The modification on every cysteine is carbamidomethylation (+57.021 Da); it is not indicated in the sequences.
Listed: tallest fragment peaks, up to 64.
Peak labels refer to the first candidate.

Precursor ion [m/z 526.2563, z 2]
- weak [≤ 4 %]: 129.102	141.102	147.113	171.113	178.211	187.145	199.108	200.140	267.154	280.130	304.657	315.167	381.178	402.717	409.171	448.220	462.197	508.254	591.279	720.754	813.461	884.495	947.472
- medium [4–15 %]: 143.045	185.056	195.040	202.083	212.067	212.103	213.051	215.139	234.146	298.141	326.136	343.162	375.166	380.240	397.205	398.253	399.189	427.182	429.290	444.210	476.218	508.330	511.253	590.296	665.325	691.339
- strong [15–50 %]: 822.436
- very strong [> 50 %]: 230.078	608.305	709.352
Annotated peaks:
y1-H2O: 129.102
y1: 147.113
TP-CO internal: 171.113
IT-CO internal: 187.145
TP internal: 199.108
a2: 202.083
b2-H2O: 212.067
PN internal: 212.103
b2-NH3: 213.051
IT internal: 215.139
b2: 230.078
y2: 234.146
y5++: 304.657
a3: 315.167
b3-NH3: 326.136
b3: 343.162
PNY internal: 375.166
y3: 397.205
y7-H2O++: 402.717
b4-NH3: 427.182
b4: 444.210
PNYS internal: 462.197
TPNY internal: 476.218
y4: 511.253
y5-H2O: 590.296
y5-NH3: 591.279
y5: 608.305
y6-H2O: 691.339
y6: 709.352
y7: 822.436
What it could be:
1. DNITPNYSK (confident)
Molecular formula: C45H70N12O17
Theoretical neutral mass: 1050.4982 Da
Error: -0.1 ppm
Bond coverage: 7 of 8
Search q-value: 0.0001
Source protein: Eukaryotic translation initiation factor 4 gamma 3 isoform X1 (LOC113495640, A0A7E5VPR5)
Position in protein: 1384-1392
Species: Trichoplusia ni

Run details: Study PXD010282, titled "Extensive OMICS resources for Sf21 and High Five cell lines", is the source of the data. The study covers Spodoptera frugiperda and Trichoplusia ni. The protease here was trypsin. The software merged each recognised isotope cluster into one peak at charge 1.